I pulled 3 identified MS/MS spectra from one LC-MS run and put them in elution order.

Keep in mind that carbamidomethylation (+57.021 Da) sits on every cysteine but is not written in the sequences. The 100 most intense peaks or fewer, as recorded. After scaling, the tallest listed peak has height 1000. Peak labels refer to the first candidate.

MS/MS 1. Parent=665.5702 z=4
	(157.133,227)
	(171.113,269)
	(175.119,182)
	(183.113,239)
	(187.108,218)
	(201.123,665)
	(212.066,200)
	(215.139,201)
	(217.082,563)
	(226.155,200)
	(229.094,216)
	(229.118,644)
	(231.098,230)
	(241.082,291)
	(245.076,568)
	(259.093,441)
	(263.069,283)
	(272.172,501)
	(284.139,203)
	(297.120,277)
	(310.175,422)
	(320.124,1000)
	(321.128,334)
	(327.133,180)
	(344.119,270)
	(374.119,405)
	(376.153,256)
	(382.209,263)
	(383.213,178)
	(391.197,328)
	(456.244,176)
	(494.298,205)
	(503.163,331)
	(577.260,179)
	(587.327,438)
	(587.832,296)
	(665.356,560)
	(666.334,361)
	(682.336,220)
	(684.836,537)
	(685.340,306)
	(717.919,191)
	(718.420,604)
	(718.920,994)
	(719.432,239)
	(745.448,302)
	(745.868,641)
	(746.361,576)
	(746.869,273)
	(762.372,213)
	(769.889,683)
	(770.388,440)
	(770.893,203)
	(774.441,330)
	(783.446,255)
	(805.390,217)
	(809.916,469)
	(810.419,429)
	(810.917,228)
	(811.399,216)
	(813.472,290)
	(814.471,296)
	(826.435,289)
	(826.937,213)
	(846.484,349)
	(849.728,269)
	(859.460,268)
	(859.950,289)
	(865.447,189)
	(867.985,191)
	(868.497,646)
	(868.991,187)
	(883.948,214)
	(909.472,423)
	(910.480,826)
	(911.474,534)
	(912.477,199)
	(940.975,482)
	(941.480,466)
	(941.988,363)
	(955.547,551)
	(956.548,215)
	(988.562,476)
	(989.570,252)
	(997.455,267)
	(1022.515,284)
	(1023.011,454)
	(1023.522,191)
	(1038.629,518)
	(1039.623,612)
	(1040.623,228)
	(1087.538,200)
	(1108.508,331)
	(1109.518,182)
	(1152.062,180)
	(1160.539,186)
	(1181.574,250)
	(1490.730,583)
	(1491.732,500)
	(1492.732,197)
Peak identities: 310.175: y2, 494.298: y4, 988.562: y8, 1490.730: y12, 745.868: y12++, 809.916: y13++, 940.975: y15++, 1022.515: y16++, 229.118: b2, 201.123: a2, 810.419: y13++ M+1, 810.917: y13++ M+2, 941.480: y15++ M+1, 941.988: y15++ M+2, 989.570: y8 M+1, 1023.011: y16++ M+1, 1023.522: y16++ M+2, 1491.732: y12 M+1, 1492.732: y12 M+2
Assignment: IDEEEYYVKPMNCPFHIAIYK (99%)
Formula: C123H179N27O35S2
Explained intensity: 23%
Species: Aquifex aeolicus

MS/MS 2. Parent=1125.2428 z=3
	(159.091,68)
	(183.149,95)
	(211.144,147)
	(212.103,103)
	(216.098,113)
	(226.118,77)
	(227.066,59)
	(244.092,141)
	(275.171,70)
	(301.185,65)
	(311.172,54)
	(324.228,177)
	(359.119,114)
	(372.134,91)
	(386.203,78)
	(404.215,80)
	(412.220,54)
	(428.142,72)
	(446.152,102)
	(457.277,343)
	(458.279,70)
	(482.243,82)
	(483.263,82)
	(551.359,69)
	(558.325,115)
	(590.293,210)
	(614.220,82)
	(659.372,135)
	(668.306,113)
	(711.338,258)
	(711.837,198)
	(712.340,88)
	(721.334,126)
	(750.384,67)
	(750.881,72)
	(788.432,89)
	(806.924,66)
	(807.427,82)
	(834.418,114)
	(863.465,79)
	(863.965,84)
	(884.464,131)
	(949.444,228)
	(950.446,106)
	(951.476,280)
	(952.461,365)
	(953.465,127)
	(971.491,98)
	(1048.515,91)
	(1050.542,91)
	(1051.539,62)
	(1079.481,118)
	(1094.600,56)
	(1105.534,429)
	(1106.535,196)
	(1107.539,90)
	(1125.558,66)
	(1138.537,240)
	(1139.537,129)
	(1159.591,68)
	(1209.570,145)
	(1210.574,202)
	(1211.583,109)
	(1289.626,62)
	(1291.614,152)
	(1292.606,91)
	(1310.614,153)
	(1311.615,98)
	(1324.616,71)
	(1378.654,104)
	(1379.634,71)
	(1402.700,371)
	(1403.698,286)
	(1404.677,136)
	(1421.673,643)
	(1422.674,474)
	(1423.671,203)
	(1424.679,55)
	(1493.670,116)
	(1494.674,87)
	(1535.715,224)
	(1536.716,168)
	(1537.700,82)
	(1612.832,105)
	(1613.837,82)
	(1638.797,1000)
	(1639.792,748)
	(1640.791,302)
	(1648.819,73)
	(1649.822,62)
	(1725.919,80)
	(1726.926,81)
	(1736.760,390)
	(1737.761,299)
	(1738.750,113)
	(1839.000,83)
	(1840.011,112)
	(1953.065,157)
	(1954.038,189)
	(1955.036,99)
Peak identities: 457.277: y4, 558.325: y5, 659.372: y6, 951.476: y8, 1050.542: y9, 1210.574: y10, 1324.616: y11, 1421.673: y12, 711.338: y12++, 1535.715: y13, 1648.819: y14, 1079.481: b10, 1289.626: b12, 1402.700: b13, 750.384: b14++, 1612.832: b15, 806.924: b15++, 1725.919: b16, 863.465: b16++, 1839.000: b17, 1953.065: b18, 386.203: y7-NH3++, 1954.038: y17-H2O, 226.118: b3-H2O, 311.172: int PNV, 324.228: int PLI, 372.134: int PNC, 412.220: int TPNV, 551.359: int PILLN, 458.279: y4 M+1, 711.837: y12++ M+1, 712.340: y12++ M+2, 750.881: b14++ M+1, 807.427: b15++ M+1, 863.965: b16++ M+1, 1051.539: y9 M+1, 1211.583: y10 M+1, 1403.698: b13 M+1, 1422.674: y12 M+1, 1423.671: y12 M+2, 1424.679: y12 M+3, 1536.716: y13 M+1, 1613.837: b15 M+1, 1649.822: y14 M+1, 1726.926: b16 M+1, 1840.011: b17 M+1, 1955.036: y17-H2O M+1
Assignment: GSVSTSPYYHPLIPILLNPNCVYETTPNVK (99%)
Formula: C154H237N37O46S
Explained intensity: 44%
Species: Aquifex aeolicus

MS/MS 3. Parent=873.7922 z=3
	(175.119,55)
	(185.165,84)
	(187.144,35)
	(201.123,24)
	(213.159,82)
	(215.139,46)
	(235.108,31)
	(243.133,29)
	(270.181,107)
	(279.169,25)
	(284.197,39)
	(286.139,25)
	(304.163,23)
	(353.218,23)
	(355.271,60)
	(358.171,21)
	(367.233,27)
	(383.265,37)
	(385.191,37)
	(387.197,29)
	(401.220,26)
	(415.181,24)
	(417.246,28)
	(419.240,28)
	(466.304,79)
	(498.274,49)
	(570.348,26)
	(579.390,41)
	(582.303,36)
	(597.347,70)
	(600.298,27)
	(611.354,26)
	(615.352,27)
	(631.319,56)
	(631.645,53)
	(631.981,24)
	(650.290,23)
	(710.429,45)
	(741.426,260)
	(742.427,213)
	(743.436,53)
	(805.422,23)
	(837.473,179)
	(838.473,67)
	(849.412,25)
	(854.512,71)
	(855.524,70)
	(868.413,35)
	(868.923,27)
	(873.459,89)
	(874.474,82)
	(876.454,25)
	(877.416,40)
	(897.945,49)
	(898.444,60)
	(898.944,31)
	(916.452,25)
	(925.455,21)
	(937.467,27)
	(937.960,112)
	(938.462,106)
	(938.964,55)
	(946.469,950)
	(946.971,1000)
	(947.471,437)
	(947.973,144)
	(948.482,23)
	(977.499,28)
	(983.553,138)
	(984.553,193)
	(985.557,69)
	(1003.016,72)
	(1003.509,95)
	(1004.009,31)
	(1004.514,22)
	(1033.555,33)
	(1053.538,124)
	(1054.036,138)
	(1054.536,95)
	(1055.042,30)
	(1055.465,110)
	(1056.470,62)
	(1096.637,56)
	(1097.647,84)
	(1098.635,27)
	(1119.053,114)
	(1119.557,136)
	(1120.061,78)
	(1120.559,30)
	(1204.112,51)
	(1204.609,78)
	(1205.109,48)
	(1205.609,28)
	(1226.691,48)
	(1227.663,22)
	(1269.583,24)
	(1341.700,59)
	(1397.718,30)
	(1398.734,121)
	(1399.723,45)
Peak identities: 175.119: y1, 582.303: y4, 837.473: y6, 419.240: y6++, 849.412: y13++, 897.945: y14++, 946.469: y15++, 1003.016: y16++, 1053.538: y17++, 1119.053: y18++, 1204.112: y20++, 213.159: b2, 270.181: b3, 383.265: b4, 615.352: b6, 937.467: y15-H2O++, 937.960: y15-NH3++, 597.347: b6-H2O, 710.429: b7-H2O, 185.165: a2, 355.271: a4, 187.144: int TI-CO, 215.139: int TI, 243.133: int LE, 284.197: int LGL, 600.298: int PPYLE, 838.473: y6 M+1, 898.444: y14++ M+1, 898.944: y14++ M+2, 938.462: y15-NH3++ M+1, 938.964: y15-NH3++ M+2, 946.971: y15++ M+1, 947.471: y15++ M+2, 947.973: y15++ M+3, 1003.509: y16++ M+1, 1004.009: y16++ M+2, 1004.514: y16++ M+3, 1054.036: y17++ M+1, 1054.536: y17++ M+2, 1055.042: y17++ M+3, 1119.557: y18++ M+1, 1120.061: y18++ M+2, 1120.559: y18++ M+3, 1204.609: y20++ M+1, 1205.109: y20++ M+2, 1205.609: y20++ M+3
Assignment: VLGLMTIPPYLENPEDVRPYFR (99%)
Formula: C122H187N29O33S
Explained intensity: 64%
Species: Aquifex aeolicus
Likely interfering peptide: FSLGDEIEIPNLIER (2+), giving 235.108: b2, 304.163: y2, 417.246: y3, 741.426: y6, 854.512: y7, 983.553: y8, 1096.637: y9, 1397.718: y12

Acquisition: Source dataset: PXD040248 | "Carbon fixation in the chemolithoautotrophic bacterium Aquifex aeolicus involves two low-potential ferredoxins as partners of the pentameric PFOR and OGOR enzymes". Material from Aquifex aeolicus was analysed. Conditions of this sample: strain: VF5; material: cells; medium: SME mineral medium with thiosulfate under H2/CO2; time: late exponential phase; extract: total protein extract (5% SDS), S-Trap digestion. Protease: trypsin. Mass spectrometer: Q Exactive. Fragmentation method: HCD.